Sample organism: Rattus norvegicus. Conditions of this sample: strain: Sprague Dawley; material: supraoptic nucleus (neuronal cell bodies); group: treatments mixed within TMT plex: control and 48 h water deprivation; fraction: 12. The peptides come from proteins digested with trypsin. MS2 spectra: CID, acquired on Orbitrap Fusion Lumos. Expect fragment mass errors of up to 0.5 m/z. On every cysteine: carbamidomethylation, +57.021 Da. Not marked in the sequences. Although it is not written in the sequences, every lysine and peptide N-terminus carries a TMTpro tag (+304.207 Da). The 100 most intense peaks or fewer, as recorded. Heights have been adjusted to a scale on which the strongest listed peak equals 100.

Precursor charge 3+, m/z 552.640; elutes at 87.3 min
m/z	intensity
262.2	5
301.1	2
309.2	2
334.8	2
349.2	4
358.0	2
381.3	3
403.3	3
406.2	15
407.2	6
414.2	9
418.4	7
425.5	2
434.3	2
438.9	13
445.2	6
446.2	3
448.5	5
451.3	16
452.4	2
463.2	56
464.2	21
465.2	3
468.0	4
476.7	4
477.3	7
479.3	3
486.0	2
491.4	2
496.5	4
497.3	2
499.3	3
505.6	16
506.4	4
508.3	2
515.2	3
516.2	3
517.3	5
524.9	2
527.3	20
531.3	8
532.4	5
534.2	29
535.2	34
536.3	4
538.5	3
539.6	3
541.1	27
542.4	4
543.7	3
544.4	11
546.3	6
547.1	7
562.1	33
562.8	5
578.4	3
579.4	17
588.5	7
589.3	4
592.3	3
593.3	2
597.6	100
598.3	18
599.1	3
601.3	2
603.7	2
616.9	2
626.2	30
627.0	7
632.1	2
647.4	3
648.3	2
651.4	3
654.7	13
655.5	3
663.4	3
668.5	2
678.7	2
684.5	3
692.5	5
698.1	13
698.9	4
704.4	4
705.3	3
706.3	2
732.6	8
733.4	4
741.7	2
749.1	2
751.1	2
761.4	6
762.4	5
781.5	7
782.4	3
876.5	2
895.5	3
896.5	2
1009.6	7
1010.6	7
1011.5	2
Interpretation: LLGSGYGGLAGGSSR 0.99
Mods: only the fixed ones | Molecular formula: C65[13C]7H119N19[15N]2O23 | Matched intensity: 54% | Backbone bonds with an ion: 11 of 14 | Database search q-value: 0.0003 | Protein: Cytoplasmic linker associated protein 1 (Clasp1, F1LNQ9) | Position in protein: 701-715 | Neutral mass: 1654.898 Da
Fragment matches: 262.2 -> y2 | 349.2 -> y3 | 406.2 -> y4 | 418.4 -> b1 | 445.2 -> y5-H2O | 463.2 -> y5 | 464.2 -> y5 13C | 505.6 -> b8^2+ | 516.2 -> y6-H2O | 531.3 -> b2 | 534.2 -> y6 | 535.2 -> y12^2+ | 562.1 -> b9^2+ | 597.6 -> b10^2+ | 626.2 -> b11^2+ | 647.4 -> y7 | 654.7 -> b12^2+ | 698.1 -> b13^2+ | 704.4 -> y8 | 732.6 -> b14-H2O^2+ or b5 | 761.4 -> y9 | 895.5 -> b6 | 896.5 -> b6 13C | 1009.6 -> b8